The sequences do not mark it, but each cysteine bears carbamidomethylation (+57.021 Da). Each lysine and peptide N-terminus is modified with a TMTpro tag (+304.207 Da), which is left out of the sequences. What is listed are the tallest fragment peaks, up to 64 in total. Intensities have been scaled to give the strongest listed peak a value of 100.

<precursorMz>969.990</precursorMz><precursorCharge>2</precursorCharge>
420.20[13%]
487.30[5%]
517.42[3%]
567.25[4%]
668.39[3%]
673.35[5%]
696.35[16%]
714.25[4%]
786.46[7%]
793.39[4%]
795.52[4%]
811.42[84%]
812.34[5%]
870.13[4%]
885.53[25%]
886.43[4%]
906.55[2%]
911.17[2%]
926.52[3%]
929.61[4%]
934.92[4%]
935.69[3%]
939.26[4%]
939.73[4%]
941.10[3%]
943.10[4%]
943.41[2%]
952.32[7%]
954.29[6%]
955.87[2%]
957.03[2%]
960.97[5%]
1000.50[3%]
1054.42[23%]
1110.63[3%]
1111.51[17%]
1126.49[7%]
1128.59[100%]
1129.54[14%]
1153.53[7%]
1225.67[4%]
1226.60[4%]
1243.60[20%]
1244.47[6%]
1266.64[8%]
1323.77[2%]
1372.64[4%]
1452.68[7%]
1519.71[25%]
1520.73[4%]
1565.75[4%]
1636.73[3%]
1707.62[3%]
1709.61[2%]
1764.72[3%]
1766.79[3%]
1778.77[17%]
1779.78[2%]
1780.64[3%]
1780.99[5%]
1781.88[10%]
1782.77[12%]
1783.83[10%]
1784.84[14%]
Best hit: DFEDQDVLGELAQR (confidence 0.99)
Molecular formula: C77[13C]7H132N20[15N]2O30
Intensity explained: 74%
Backbone bonds with an ion: 13 of 13
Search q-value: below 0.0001
Explained peaks:
y4: 487.30
y6: 673.35
y7: 786.46
y8: 885.53
y9: 1000.50
y10: 1128.59
y11: 1243.60
y12: 1372.64
y13: 1519.71
b1: 420.20
b2: 567.25
b3: 696.35
b4: 811.42
b6: 1054.42
b7: 1153.53
b8: 1266.64
b9: 1323.77
b10: 1452.68
b11: 1565.75
b12: 1636.73
b13: 1764.72
y10-H2O: 1110.63
y10-NH3: 1111.51
y11-H2O: 1225.67
y11-NH3: 1226.60
b4-H2O: 793.39
a3: 668.39
prec-H2O(2+): 960.97
b4 13C: 812.34
y8 13C: 886.43
y10 13C: 1129.54
y11 13C: 1244.47
y13 13C: 1520.73

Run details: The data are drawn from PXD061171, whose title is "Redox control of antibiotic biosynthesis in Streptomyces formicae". Origin (species): Streptomyces formicae. Sample conditions: material: whole-cell biomass; medium: SFM agar; time: 5 days growth. The peptides result from digestion with trypsin. How were the spectra acquired? On Orbitrap Eclipse, using CID. Fragment tolerance: 0.5 m/z.